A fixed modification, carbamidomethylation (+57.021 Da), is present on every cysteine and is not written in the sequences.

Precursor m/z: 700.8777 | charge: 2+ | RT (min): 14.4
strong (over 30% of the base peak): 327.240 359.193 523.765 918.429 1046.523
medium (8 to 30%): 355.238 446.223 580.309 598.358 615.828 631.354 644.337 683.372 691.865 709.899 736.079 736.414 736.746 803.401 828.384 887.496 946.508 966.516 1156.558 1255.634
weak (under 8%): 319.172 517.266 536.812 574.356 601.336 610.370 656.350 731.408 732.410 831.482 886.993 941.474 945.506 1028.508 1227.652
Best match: IGAIKN(deam)GDNVVGSR
Match probability: 99%
Other possibilities: none found
Modified residues: deamidation on N6; Share of listed intensity explained: 55%; Bond coverage: 8 of 13; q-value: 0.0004; Observed mass: 1399.741 Da; Residues whose order the peaks leave open: G7-D8, N9-V11, G12-R14
Matched peaks: 319.172 (y3), 327.240 (a4), 355.238 (b4), 523.765 (y10++), 580.309 (y11++), 598.358 (b6), 615.828 (y12++), 631.354 (y6), 644.337 (y13++), 803.401 (y8), 918.429 (y9), 1028.508 (y10-H2O), 1046.523 (y10)

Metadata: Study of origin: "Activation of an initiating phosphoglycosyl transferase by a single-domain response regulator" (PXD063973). The sample was obtained from Myxococcus xanthus DK 1622. Proteolytic enzyme: trypsin. Data were collected with HCD fragmentation on Orbitrap Exploris 480.